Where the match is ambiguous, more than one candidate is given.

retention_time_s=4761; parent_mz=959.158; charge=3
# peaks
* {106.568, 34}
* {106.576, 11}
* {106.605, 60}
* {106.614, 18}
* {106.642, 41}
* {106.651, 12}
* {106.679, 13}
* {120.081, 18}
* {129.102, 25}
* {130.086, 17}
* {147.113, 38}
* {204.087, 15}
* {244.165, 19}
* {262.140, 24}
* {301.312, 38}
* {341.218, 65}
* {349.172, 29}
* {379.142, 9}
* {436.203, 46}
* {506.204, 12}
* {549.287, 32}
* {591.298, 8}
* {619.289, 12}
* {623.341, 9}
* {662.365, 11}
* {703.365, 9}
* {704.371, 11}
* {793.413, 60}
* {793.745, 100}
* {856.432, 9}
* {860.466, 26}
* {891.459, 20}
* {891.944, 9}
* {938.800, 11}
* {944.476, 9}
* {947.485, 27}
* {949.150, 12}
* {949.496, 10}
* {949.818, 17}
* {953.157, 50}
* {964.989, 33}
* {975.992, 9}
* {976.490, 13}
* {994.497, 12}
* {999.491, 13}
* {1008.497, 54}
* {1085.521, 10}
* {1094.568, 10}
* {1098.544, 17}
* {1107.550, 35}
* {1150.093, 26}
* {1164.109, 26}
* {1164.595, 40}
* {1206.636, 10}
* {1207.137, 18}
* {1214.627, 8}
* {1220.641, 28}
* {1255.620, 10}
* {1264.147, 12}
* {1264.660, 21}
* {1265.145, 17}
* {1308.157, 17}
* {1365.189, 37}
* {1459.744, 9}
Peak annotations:
147.113 → y1 +K
262.140 → y2 +D
349.172 → y3 +S
436.203 → y4 +S
549.287 → y5 +L
662.365 → y6 +I
860.466 → y8 +PT
1094.568 → y10 +FS
891.459 → b17++
964.989 → b18++ +F
1008.497 → b19++ +S
1107.550 → b21++ +PT
1164.109 → b22++ +I
1220.641 → b23++ +L
1264.147 → b24++ +S
1365.189 → b26++ +SD
129.102 → y1-H2O
130.086 → y1-NH3
1265.145 → y24-H2O++
1214.627 → b11-NH3
999.491 → b19-H2O++
1098.544 → b21-H2O++
1255.620 → b24-NH3++
953.157 → prec-H2O+++
120.081 → immonium F
1264.660 → b24++ iso1
Ranked matches:
* NLTRATARSPYFSASSAFSPTILSSDK (confidence 0.90)
Chemical formula: C126H199N35O42; Calculated monoisotopic mass: 2874.4512 Da; Intensity explained: 45%; Bonds covered: 9 of 26; Protein match: Kinesin-like protein KIF21A (Kif21a, Q9QXL2); Protein positions: 506-532; Organism: Mus musculus; Stretches of unproven order: N1-A17, P20-T21

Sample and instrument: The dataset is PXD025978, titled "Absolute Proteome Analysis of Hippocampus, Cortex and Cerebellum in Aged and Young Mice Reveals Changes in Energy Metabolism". The sample was prepared from Mus musculus. Conditions of this sample: strain: C57BL/10J; extract: SDS lysate, MED FASP LysC and trypsin digest. Peptides were generated by digestion with trypsin. How were the spectra acquired? On Q Exactive HF, using HCD.